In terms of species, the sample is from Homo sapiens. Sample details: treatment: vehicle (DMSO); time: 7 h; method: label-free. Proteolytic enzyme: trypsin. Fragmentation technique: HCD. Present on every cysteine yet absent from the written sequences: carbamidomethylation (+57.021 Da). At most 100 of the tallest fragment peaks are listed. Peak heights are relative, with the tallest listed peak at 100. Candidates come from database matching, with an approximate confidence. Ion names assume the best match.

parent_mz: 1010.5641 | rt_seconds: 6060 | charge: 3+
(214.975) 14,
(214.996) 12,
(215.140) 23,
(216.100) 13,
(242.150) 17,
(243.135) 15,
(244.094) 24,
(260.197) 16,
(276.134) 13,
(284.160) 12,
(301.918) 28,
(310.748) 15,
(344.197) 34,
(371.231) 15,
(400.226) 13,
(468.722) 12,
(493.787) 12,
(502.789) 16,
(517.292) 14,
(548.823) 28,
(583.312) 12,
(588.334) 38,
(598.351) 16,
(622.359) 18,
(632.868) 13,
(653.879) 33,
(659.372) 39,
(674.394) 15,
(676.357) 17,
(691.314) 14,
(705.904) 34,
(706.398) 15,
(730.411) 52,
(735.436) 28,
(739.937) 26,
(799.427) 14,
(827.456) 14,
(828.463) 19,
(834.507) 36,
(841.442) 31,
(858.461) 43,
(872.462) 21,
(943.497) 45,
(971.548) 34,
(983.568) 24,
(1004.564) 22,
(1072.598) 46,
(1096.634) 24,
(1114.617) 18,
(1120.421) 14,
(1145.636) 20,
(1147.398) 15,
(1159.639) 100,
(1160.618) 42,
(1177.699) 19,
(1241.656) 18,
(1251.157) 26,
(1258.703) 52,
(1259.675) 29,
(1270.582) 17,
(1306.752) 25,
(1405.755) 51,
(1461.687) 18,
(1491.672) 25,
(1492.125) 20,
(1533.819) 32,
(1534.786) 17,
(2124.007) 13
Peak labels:
260.197 y2 +LK
517.292 y4 +QE
588.334 y5 +A
659.372 y6 +A
730.411 y7 +A
858.461 y8 +Q
971.548 y9 +L
1072.598 y10 +T
1159.639 y11 +S
1258.703 y12 +V
1405.755 y13 +F
1533.819 y14 +Q
215.140 b2 +LT
799.427 b8
983.568 b10 +LA
1096.634 b11 +L
371.231 y3-H2O
841.442 y8-NH3
1241.656 y12-NH3
344.197 b3-H2O
1177.699 b12-H2O
1004.564 p-H2O(3+)
242.150 internal IQ
243.135 internal EL
276.134 internal QF
What it could be: {"LTFPPATALALVSTIQFVSTLQAAAQELK": 0.99}
Explained intensity: 47%
Bonds covered: 16 of 28
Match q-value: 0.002
Protein match: 2-(3-amino-3-carboxypropyl)histidine synthase subunit 1 (DPH1, Q9BZG8)
Observed mass: 3028.670 Da
Order not fixed by the main ion series: L1-T2, F3-A8, L9-A10, V12-I15, Q26-E27, L28-K29